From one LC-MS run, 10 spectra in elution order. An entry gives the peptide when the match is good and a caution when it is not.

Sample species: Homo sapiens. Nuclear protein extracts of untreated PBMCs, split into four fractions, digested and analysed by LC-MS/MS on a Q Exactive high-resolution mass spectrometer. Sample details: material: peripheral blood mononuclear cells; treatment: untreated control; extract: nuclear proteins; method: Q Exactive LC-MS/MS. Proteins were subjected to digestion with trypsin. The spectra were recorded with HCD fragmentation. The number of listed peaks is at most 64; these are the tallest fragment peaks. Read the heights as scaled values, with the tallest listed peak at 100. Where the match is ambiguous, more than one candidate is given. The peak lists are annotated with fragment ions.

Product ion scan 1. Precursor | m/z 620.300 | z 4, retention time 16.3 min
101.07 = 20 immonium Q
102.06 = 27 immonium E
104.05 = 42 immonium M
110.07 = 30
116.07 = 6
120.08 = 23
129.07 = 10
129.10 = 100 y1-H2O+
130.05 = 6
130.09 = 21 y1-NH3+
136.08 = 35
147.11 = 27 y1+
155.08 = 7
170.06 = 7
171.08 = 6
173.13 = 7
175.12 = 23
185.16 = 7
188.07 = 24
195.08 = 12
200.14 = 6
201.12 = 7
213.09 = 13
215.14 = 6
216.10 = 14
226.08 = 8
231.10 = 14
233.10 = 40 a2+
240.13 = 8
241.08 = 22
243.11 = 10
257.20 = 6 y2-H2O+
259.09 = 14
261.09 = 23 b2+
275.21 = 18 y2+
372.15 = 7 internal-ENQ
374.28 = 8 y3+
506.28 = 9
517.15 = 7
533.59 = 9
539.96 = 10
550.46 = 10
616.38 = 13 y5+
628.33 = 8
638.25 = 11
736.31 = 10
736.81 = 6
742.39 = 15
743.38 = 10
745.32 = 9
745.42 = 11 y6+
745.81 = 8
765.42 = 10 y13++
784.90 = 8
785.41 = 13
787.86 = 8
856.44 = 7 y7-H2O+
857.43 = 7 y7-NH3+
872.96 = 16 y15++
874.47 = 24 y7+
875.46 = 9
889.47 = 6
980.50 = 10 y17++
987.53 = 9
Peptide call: MEEESQSQGRDLTLEENQVKK
Confidence: 0.99
Modifications: none
Formula: C100H168N30O41S
Bond coverage: 10 of 20
Protein: Structural maintenance of chromosomes protein 1A (SMC1A, Q14683)
Order taken from the database: M1-E2, S5-Q6, S7-Q8, G9-L14, N17-Q18

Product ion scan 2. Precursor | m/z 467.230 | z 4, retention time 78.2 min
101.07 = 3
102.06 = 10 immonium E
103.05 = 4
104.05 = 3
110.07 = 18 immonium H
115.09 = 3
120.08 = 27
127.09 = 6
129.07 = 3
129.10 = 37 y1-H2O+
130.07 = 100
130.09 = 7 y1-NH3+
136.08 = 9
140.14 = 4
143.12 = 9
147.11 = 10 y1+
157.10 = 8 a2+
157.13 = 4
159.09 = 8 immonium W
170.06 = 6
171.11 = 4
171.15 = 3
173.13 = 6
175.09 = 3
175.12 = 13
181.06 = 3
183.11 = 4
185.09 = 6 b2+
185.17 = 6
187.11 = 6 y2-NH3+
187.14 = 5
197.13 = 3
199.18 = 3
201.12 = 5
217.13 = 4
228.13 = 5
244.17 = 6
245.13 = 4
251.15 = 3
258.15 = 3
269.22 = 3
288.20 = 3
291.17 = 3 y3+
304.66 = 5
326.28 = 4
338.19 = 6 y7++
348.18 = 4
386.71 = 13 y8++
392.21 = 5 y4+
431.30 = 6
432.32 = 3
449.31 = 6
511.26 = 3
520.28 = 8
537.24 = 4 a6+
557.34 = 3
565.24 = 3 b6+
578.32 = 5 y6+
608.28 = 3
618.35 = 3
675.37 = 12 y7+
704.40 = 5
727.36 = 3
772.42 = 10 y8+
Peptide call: SPDGAHLTWEPPSVTSGK
Confidence: 0.90
Modifications: none
Formula: C82H124N22O28
Bond coverage: 8 of 17
Protein: Host cell factor 1 (HCFC1, P51610)
Order taken from the database: S1-P2, D3-H6, L7-E10, S13-V14, S16-G17

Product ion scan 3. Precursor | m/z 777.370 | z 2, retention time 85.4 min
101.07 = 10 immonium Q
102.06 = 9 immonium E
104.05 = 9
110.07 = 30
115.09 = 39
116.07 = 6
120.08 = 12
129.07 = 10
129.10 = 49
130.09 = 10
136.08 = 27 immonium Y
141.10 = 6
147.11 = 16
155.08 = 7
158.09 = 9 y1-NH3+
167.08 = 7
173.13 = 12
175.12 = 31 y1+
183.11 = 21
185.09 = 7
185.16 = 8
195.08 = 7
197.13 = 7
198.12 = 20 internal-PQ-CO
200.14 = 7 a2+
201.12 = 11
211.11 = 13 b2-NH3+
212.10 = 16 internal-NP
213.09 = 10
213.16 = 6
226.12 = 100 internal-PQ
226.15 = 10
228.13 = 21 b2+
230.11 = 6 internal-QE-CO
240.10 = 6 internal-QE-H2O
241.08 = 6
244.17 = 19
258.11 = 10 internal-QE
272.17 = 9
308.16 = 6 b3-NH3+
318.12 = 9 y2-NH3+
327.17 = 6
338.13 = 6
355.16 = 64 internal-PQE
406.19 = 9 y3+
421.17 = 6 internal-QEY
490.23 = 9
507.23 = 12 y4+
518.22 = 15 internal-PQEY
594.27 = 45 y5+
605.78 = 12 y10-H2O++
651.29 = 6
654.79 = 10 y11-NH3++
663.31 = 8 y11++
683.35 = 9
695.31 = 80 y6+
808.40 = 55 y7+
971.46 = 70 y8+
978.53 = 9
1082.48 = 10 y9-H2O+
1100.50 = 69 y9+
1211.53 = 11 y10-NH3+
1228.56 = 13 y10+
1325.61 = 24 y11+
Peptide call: LNPQEYLTSTAC(cam)R picked at isotope +1
Confidence: 0.85
Alternative assignments: LN(deam)PQEYLTSTAC(cam)R 0.05
Deamidation and a 13C precursor both add about 1 Da.
Modifications: carbamidomethylation on C12
Formula: C65H105N19O23S
Bond coverage: 10 of 12
Order taken from the database: L1-N2, A11-C12

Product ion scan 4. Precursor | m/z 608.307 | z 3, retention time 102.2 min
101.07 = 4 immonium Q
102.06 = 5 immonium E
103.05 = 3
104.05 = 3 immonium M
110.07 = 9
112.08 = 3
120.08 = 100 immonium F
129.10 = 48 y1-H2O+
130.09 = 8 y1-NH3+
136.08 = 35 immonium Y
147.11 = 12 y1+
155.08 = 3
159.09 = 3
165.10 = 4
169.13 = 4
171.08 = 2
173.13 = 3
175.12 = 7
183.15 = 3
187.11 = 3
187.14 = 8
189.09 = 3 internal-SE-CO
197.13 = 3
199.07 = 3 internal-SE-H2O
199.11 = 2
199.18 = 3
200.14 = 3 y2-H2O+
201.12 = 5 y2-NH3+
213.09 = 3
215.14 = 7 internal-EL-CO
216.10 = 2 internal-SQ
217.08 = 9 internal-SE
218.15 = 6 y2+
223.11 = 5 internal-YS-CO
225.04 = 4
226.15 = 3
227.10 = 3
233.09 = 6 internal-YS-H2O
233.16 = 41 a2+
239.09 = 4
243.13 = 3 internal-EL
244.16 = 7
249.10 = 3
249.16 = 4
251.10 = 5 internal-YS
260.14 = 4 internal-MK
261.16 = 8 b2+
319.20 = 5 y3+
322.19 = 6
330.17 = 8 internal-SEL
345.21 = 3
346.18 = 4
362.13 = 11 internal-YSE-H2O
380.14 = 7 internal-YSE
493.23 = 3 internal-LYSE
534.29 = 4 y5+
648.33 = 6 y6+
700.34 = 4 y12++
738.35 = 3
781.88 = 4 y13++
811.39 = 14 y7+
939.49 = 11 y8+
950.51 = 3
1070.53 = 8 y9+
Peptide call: FLYSELMKYNSQTAK
Confidence: 0.99
Modifications: none
Formula: C83H127N19O25S
Bond coverage: 10 of 14
Protein: Double-stranded RNA-specific adenosine deaminase (ADAR, P55265)
Order taken from the database: F1-L2, S4-L6, S11-Q12

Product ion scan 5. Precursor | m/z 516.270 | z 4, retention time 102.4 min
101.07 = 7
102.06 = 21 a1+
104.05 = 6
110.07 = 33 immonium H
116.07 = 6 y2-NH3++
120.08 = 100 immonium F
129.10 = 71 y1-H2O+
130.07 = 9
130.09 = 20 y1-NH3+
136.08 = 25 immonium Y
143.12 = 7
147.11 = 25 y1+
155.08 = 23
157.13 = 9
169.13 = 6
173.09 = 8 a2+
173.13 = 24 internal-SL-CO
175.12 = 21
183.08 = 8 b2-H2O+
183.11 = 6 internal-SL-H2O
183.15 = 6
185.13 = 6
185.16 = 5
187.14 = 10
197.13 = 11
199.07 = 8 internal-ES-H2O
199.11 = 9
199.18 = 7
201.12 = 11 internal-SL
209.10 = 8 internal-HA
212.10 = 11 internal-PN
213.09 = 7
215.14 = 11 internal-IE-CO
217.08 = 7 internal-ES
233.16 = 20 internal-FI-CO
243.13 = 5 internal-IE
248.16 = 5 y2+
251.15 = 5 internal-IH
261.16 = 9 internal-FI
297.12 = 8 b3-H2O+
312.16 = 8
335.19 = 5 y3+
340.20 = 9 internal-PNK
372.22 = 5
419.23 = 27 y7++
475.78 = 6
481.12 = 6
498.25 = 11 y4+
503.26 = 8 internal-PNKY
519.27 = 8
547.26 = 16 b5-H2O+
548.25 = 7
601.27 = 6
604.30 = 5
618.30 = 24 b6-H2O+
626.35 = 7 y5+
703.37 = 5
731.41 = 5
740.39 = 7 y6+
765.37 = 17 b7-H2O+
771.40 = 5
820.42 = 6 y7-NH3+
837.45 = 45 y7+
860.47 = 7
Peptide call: EANIHAFIESLPNKYSTK
Confidence: 0.90
Modifications: none
Formula: C93H144N24O29
Bond coverage: 7 of 17
Protein: ATP-dependent translocase ABCB1 (ABCB1, P08183)
Order taken from the database: E1-L11

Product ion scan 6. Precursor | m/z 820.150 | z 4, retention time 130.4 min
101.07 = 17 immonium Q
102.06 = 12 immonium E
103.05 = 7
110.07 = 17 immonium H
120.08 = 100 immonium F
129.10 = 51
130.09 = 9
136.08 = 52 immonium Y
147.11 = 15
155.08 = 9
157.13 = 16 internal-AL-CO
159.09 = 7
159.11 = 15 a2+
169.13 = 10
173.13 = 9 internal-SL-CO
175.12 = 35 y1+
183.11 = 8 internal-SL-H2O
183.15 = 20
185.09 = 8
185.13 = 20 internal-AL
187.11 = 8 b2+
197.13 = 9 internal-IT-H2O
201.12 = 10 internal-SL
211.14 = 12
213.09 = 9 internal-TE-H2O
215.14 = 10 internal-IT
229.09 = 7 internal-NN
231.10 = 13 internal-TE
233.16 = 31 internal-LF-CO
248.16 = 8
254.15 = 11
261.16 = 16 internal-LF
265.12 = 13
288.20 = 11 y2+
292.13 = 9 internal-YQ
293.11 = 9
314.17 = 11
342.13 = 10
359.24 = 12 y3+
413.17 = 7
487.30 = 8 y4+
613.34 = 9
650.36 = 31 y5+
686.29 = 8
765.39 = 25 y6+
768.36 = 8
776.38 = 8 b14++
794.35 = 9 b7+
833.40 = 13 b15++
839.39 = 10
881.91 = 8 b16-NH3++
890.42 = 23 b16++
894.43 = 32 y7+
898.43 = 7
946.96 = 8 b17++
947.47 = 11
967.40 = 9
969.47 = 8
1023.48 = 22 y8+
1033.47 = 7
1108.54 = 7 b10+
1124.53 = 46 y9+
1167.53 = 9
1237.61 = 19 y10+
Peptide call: SVQNHNNKSVNESLNNLFITEEDYQALR picked at isotope +1
Confidence: 0.75
Alternative assignments: SVQNHNNKSVNESLNN(deam)LFITEEDYQALR 0.10
Protein: Clathrin heavy chain 1 (CLTC, Q00610)

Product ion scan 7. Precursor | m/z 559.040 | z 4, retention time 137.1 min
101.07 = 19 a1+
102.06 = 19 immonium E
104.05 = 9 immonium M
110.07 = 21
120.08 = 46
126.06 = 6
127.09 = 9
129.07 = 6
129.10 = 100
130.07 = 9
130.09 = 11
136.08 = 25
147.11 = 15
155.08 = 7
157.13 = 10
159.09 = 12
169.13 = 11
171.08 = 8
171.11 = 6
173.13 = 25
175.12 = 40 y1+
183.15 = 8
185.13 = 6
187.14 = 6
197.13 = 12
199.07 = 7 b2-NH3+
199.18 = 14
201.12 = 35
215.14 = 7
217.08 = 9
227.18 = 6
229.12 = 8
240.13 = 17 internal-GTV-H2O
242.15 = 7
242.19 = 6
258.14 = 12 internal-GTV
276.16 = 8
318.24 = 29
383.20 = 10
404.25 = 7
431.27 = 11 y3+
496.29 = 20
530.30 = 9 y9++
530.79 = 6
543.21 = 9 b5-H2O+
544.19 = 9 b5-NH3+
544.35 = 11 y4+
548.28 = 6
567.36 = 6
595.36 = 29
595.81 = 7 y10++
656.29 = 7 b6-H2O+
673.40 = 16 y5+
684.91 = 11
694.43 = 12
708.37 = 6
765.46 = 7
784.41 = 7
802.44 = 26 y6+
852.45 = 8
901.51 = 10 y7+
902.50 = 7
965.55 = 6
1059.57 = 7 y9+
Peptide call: QSSEEIKQLMGTVEELQKR
Confidence: 0.90
Modifications: none
Formula: C93H161N27O34S
Bond coverage: 8 of 18
Protein: A-kinase anchor protein 9 (AKAP9, Q99996)
Order taken from the database: Q1-L9, G11-T12, Q17-K18

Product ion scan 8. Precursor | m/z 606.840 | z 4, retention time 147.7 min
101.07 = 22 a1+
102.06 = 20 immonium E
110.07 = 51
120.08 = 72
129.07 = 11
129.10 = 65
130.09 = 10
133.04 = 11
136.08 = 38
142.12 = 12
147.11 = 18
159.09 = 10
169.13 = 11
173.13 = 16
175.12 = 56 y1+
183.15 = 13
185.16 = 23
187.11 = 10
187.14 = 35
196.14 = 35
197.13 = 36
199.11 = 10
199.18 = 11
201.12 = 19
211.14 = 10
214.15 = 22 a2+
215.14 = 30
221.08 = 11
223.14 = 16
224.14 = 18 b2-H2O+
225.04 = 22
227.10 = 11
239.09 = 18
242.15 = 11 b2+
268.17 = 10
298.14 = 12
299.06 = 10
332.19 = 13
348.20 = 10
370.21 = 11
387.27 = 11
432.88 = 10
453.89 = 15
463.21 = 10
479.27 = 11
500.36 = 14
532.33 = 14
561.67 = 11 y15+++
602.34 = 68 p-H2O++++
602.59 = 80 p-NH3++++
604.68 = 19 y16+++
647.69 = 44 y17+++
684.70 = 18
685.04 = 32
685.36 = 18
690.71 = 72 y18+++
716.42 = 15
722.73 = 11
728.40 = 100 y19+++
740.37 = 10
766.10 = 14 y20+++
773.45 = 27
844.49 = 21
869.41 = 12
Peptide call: QLLEEELARLQREAAAATQKR
Confidence: 0.90
Modifications: none
Formula: C102H178N34O34
Bond coverage: 7 of 20
Protein: Plectin (PLEC, Q15149)
Order taken from the database: L7-K20

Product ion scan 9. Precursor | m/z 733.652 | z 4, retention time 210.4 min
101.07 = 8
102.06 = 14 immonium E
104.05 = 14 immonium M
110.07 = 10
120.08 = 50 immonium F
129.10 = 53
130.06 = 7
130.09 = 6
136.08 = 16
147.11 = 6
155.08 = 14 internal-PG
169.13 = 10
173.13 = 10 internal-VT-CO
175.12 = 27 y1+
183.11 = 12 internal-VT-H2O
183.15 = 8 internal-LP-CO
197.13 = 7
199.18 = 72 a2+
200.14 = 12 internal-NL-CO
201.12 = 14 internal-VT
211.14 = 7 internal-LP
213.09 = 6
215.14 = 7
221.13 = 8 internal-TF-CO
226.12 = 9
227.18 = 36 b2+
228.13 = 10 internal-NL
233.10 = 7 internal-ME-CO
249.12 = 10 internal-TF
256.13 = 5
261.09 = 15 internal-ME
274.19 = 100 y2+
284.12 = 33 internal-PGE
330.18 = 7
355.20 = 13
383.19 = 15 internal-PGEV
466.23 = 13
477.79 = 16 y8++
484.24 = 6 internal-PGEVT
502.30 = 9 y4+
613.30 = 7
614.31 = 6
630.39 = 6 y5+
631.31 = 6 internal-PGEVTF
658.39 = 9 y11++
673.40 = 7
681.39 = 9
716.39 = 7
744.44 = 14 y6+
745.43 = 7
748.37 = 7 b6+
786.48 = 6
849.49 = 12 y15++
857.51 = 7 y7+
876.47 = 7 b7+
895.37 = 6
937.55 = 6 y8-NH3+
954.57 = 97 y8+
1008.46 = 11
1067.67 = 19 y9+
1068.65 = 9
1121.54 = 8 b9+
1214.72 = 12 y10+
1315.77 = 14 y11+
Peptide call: ILMEFNKMNLPGEVTFLPLNKLDVR
Confidence: 0.99
Modifications: none
Formula: C134H219N33O36S2
Bond coverage: 15 of 24
Protein: Structural maintenance of chromosomes protein 3 (SMC3, Q9UQE7)
Order taken from the database: M3-N6, M8-N9, P11-V14, L22-D23

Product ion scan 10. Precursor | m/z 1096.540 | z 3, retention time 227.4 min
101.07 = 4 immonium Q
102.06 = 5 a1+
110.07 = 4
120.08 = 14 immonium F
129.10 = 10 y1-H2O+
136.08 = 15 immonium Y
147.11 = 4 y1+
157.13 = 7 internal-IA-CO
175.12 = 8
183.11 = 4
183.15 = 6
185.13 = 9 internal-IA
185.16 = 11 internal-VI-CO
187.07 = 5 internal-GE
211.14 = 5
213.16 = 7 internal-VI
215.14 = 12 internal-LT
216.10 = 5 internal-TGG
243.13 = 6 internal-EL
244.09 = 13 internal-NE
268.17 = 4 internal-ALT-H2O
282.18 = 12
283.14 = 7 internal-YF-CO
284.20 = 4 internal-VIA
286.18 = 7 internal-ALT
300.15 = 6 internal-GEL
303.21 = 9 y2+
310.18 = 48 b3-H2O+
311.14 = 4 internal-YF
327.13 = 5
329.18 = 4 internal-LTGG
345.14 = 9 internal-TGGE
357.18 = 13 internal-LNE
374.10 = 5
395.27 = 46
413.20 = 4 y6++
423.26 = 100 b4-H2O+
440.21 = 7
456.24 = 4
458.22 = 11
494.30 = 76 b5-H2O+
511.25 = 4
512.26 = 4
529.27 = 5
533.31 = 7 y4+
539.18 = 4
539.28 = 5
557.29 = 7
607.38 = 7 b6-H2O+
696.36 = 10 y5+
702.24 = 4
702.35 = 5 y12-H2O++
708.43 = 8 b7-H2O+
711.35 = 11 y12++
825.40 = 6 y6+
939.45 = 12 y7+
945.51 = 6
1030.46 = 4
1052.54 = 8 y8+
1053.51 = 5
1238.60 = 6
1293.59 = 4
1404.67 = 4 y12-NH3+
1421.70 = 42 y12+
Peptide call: Q(deam)VVIALTGGELVYFEMDPSGQLNEYTERK
Confidence: 0.90
Modifications: deamidation on Q1
Formula: C146H227N35O49S
Bond coverage: 8 of 28
Protein: Splicing factor 3B subunit 3 (SF3B3, Q15393)
Order taken from the database: Q1-D17, P18-Q21, T26-E27